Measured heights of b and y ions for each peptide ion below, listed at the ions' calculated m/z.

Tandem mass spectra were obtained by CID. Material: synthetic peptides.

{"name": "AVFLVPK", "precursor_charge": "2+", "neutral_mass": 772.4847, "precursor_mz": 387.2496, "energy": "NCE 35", "peaks": [[171.113, 29, "b2"], [244.166, 8, "y2"], [302.197, 12, "y5 2+"], [318.181, 5, "b3"], [343.234, 6, "y3"], [431.265, 4, "b4"], [456.318, 9, "y4"], [530.334, 5, "b5"], [603.386, 100, "y5"], [627.386, 1, "b6"]]}

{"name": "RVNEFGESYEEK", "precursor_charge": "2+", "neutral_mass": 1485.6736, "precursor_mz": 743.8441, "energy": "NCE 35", "peaks": [[256.177, 2, "b2"], [276.155, 16, "y2"], [370.220, 4, "b3"], [405.198, 5, "y3"], [499.262, 23, "b4"], [568.261, 9, "y4"], [646.331, 18, "b5"], [655.293, 32, "y5"], [703.352, 9, "b6"], [784.336, 3, "y6"], [832.395, 57, "b7"], [841.357, 10, "y7"], [919.427, 28, "b8"], [988.426, 21, "y8"], [1082.490, 37, "b9"], [1117.468, 2, "y9"], [1211.533, 100, "b10"], [1231.511, 2, "y10"], [1330.580, 4, "y11"], [1340.575, 53, "b11"]]}

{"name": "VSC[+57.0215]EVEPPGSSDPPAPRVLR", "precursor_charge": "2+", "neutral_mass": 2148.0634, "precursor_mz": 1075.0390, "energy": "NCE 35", "peaks": [[543.373, 1, "y4"], [723.397, 11, "y14 2+"], [905.568, 100, "y8"], [1042.451, 2, "b10"], [1244.510, 16, "b12"]]}